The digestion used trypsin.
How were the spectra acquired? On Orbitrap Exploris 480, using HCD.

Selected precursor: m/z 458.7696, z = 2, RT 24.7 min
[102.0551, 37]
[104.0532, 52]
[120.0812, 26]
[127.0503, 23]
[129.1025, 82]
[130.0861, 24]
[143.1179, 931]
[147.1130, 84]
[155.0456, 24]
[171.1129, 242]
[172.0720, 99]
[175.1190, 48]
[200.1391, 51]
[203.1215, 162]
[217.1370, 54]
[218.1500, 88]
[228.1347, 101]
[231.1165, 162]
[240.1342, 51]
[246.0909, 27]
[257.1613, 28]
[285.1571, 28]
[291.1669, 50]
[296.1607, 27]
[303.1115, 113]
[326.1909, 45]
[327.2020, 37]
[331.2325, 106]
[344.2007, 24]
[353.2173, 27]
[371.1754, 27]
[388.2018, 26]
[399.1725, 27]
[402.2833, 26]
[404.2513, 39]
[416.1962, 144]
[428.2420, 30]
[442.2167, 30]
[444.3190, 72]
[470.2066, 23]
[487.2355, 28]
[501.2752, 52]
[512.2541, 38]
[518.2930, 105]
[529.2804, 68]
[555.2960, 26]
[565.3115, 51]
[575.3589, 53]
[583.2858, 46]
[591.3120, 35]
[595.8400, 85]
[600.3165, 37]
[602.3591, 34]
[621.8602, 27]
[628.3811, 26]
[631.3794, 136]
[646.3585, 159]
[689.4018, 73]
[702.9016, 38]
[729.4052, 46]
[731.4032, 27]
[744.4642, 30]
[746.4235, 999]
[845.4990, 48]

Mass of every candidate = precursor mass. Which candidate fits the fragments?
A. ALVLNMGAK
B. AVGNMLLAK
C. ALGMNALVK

Result: B, AVGNMLLAK. b and y ions that find a matching peak: 3 for A, 10 for B and 3 for C.

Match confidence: 99%
Peak assignments:
- 746.42: y7
- 143.12: a2
- 171.11: b2
- 416.20: int(GNML)
- 303.11: int(GNM)
- 331.23: y3
- 228.13: b3
- 172.07: int(GN)
- 218.15: y2
- 147.11: y1
- 129.10: y1-H2O
- 689.40: y6
- 444.32: y4
- 575.36: y5
- 104.05: Imm-M
- 200.14: a3
- 845.50: y8
- 246.09: int(NM)
- 130.09: y1-NH3